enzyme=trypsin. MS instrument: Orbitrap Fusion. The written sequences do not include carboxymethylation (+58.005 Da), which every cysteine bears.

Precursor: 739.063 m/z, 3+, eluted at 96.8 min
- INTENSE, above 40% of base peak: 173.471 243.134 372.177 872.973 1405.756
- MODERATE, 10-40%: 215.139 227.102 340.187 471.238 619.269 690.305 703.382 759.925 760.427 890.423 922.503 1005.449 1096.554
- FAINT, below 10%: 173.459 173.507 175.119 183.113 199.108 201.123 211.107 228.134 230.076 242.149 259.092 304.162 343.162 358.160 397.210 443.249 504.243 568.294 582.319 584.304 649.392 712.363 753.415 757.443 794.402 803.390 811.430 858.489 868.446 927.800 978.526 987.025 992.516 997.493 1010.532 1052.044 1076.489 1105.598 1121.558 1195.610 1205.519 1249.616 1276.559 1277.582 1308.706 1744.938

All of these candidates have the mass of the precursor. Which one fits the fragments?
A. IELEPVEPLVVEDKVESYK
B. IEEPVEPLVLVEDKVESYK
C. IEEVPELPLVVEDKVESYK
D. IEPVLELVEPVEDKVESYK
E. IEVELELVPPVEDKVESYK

Candidate C, IEEVPELPLVVEDKVESYK.

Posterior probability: 99%
Fragment assignments:
y15 2+ 872.973
b3 372.177
y12 1405.756
b2 243.134
a2 215.139
y12 2+ 703.382
internal-PEL 340.187
internal-PE 227.102
y9 1096.554
y13 2+ isotope 760.427
y13 2+ 759.925
y16 2+ 922.503
y17 2+ 987.025
y8 997.493
internal-PELPLV 649.392
y10 1195.610
y5-H2O 2+ 304.162
y3 397.210
internal-EE 259.092
b5 568.294
y3 2+ 199.108
y6 753.415
y15 1744.938
internal-EEV 358.160
y11 1308.706
y7 868.446
Probable co-eluting peptide: NDLQLQVQAEADSLADAEER, 3+, precursor 739.02. Ions: y1 175.119, b2 230.076, b3 343.162, y4 504.243, b5 584.304, y5 619.269, y6 690.305, b6 712.363, y7 803.390, b7 811.430, y8 890.423, y9 1005.449, b9 1010.532, y10 1076.489, y12 1276.559